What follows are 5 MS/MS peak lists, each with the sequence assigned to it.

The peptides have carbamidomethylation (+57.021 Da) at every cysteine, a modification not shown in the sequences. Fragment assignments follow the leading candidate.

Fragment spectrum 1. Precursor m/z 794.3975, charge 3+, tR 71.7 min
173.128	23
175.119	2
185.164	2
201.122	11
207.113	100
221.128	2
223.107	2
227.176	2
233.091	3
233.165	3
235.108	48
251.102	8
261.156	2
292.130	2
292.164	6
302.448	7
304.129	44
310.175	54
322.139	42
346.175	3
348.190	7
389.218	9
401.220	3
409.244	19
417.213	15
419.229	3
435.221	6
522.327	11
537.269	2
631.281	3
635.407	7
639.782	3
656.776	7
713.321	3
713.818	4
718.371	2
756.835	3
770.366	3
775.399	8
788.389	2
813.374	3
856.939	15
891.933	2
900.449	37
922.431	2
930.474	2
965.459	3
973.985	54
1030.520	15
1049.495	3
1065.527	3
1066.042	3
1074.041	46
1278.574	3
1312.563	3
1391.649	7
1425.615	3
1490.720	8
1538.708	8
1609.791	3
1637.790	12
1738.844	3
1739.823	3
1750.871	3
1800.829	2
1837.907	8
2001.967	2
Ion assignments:
310.175,y(2) +YK
409.244,y(3) +V
522.327,y(4) +L
635.407,y(5) +L
718.371,y(12)^2+
775.399,y(13)^2+ +N
856.939,y(14)^2+ +Y
900.449,y(15)^2+ +S
973.985,y(16)^2+ +F
1030.520,y(17)^2+ +L
1074.041,y(18)^2+ +S
235.108,b(2) +AY
322.139,b(3) +S
435.221,b(4) +L
292.164,y(2)-H2O
891.933,y(15)-NH3^2+
965.459,y(16)-NH3^2+
1065.527,y(18)-NH3^2+
304.129,b(3)-H2O
417.213,b(4)-H2O
207.113,a(2)
788.389,parent-H2O^3+
173.128,internal-SL-CO
201.122,internal-SL
223.107,internal-YS-CO
227.176,internal-LL
233.091,internal-YS-H2O
251.102,internal-YS
348.190,internal-SLF
Rank 1: AYSLFSYNTQGRDNELLVYK (prob. 0.99)

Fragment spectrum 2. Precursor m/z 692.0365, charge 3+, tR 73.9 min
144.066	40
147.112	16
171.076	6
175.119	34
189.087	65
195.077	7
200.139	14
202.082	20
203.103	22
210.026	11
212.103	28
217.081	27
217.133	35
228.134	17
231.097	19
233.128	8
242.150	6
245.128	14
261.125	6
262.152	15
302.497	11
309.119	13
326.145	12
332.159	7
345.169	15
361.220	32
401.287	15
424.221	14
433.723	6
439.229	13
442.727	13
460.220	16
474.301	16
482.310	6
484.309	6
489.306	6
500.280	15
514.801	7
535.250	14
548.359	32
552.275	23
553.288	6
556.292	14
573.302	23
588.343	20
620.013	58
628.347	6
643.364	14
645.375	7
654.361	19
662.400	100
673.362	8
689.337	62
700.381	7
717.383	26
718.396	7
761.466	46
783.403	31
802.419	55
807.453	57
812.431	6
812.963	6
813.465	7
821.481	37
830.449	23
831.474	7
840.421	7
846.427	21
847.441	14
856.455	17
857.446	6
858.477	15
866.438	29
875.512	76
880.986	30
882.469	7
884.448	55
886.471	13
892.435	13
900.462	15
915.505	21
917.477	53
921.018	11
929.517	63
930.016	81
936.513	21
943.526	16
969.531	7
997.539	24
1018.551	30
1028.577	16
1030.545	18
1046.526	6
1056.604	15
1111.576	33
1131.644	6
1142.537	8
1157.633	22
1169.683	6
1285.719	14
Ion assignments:
147.112,y(1) +K
424.221,y(3) +NY
552.275,y(4) +Q
689.337,y(5) +H
345.169,y(5)^2+
802.419,y(6) +I
915.505,y(7) +I
1028.577,y(8) +I
514.801,y(8)^2+
1157.633,y(9) +E
1285.719,y(10) +K
643.364,y(10)^2+
807.453,y(13)^2+ +SQI
880.986,y(14)^2+ +F
929.517,y(15)^2+ +P
620.013,y(15)^3+
217.081,b(2) +DT
917.477,b(8)
1046.526,b(9) +E
535.250,y(4)-NH3
921.018,y(15)-NH3^2+
900.462,b(8)-NH3
189.087,a(2)
332.159,internal-PFS
460.220,internal-PFSQ
484.309,internal-IKEI
573.302,internal-PFSQI
930.016,y(15)^2+ M+1
Rank 1: DTPFSQIKEIIIHQNYK (prob. 0.99)

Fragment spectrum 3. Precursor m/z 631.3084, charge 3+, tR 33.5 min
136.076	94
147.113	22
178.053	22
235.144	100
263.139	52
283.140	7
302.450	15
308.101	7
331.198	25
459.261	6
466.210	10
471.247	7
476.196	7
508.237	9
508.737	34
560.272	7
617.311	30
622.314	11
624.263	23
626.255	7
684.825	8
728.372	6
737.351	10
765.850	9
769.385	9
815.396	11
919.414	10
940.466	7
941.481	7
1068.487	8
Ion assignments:
147.113,y(1) +K
624.263,y(6)
737.351,y(7) +L
1068.487,y(10) +ETT
765.850,y(14)^2+
815.396,y(15)^2+ +V
263.139,b(2) +VY
235.144,a(2)
136.076,Imm-Y
Rank 1: VYVYNGKETTLGDM[Oxidation]TGK (prob. 0.90)

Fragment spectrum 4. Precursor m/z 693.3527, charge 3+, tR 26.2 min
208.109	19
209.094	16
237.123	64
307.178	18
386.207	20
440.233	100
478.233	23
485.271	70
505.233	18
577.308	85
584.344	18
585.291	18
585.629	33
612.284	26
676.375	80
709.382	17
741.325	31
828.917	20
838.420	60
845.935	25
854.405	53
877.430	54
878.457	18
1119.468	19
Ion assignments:
440.233,y(4)
612.284,y(6) +GD
741.325,y(7) +E
854.405,y(8) +I
828.917,y(15)^2+
877.430,y(16)^2+ +P
585.291,y(16)^3+
208.109,b(2)-H2O
209.094,b(2)-NH3
307.178,b(3)-H2O
585.629,y(16)^3+ M+1
Rank 1: QPVPGQQM[Oxidation]TLKIEGDHGAR (prob. 0.90)

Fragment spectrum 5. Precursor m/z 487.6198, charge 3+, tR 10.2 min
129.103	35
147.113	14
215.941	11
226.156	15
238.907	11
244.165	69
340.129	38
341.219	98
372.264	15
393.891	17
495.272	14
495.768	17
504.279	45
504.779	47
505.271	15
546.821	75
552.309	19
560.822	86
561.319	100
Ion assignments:
147.113,y(1) +K
244.165,y(2) +P
341.219,y(3) +P
504.279,b(8)^2+
560.822,b(9)^2+ +I
129.103,y(1)-H2O
226.156,y(2)-H2O
495.272,b(8)-H2O^2+
495.768,b(8)-NH3^2+
552.309,b(9)-NH3^2+
504.779,b(8)^2+ M+1
561.319,b(9)^2+ M+1
Rank 1: RRHQQTVTIPPK (prob. 0.90)

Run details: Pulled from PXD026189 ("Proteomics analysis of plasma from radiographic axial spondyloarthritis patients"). Species sampled: Homo sapiens. Cleaved with trypsin. MS used: Q Exactive HF.